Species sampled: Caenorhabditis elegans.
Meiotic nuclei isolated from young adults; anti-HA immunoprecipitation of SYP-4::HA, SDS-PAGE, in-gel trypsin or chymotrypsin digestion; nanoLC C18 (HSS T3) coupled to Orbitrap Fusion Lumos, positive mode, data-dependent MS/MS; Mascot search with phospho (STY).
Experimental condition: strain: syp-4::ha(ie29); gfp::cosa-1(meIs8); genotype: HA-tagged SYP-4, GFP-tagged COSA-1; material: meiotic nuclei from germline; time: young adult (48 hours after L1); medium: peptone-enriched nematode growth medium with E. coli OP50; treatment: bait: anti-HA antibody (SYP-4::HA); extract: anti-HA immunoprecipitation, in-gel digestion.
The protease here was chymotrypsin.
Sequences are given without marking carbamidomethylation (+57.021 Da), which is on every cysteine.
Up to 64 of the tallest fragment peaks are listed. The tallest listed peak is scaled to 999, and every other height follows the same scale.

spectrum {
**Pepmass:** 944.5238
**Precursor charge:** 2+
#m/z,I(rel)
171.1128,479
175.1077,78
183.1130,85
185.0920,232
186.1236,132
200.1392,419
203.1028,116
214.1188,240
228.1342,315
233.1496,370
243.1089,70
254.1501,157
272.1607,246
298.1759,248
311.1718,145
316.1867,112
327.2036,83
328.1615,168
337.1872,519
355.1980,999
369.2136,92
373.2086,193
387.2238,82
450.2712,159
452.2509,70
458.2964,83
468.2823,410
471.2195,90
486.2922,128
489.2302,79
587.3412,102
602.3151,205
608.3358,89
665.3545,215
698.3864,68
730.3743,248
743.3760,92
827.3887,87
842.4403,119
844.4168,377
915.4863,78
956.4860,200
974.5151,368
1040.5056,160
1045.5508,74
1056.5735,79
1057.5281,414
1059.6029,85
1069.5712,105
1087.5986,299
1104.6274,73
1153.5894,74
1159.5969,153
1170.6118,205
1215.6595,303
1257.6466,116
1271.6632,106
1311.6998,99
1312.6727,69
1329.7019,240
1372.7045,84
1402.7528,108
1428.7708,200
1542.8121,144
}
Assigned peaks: y2 +TL = 233.1496, y13 = 1402.7528, b2 +AV = 171.1128, b3 +T = 272.1607, b4 +T = 373.2086, b5 +I = 486.2922, b6 +T = 587.3412, b10 = 974.5151, b11 +L = 1087.5986, b12 +Q = 1215.6595, b12 2+ = 608.3358, b13 +N = 1329.7019, b13 2+ = 665.3545, b14 +V = 1428.7708, b15 +N = 1542.8121, b3-H2O = 254.1501, b4-H2O = 355.1980, b5-H2O = 468.2823, b13-H2O = 1311.6998, b13-NH3 = 1312.6727, a5 = 458.2964, a11 = 1059.6029, internal-TT-CO = 175.1077, internal-TT-H2O = 185.0920, internal-NV-CO = 186.1236, internal-NI-CO = 200.1392, internal-TT = 203.1028, internal-NV = 214.1188, internal-NI = 228.1342, internal-QN = 243.1089, internal-TTI-H2O = 298.1759, internal-TTI = 316.1867, internal-VNI = 327.2036, internal-NVN = 328.1615, internal-DLQN = 471.2195
Proposed sequence: AVTTITGSKDLQNVNITL (prob. 99%)
Modifications: none
Elemental formula: C81H142N22O29
Monoisotopic mass: 1887.0313 Da
Precursor error: +0.9 ppm
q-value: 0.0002
From protein: Mitochondrial prohibitin complex protein 1 (phb-1, Q9BKU4)
Species: Caenorhabditis elegans
Measured neutral mass: 1887.033 Da
Residues the ladder does not order: A1-V2, G7-D10, T17-L18